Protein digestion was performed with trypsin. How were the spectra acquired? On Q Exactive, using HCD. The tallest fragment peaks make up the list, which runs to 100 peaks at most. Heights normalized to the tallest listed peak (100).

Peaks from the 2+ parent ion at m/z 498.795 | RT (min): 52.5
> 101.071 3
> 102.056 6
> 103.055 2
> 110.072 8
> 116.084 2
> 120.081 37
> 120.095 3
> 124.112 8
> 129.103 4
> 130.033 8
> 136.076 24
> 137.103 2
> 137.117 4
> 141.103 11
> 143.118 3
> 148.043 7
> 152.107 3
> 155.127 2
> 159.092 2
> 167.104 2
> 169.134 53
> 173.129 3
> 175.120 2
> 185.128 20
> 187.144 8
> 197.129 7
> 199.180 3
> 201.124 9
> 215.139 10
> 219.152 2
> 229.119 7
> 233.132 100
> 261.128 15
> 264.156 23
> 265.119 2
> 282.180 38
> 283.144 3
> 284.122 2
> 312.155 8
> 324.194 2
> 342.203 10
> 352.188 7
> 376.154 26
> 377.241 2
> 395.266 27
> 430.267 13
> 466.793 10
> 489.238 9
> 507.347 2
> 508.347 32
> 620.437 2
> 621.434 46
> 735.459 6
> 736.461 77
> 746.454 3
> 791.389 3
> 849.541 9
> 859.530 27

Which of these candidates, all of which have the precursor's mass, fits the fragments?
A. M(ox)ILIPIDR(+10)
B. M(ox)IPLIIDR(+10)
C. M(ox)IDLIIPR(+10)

It is C, M(ox)IDLIIPR(+10). Count of matched b and y ions: 4 for A, 4 for B and 10 for C.

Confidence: 99%
Fragment matches: 185.128 is y1 | 197.129 is b2-CH4SO | 201.124 is int. ID-CO | 229.119 is int. ID | 233.132 is a2 | 261.128 is b2 | 282.180 is y2 | 312.155 is b3-CH4SO | 342.203 is int. IDL | 376.154 is b3 | 395.266 is y3 | 466.793 is parent-CH4SO++ | 489.238 is b4 | 508.347 is y4 | 621.434 is y5 | 736.461 is y6 | 849.541 is y7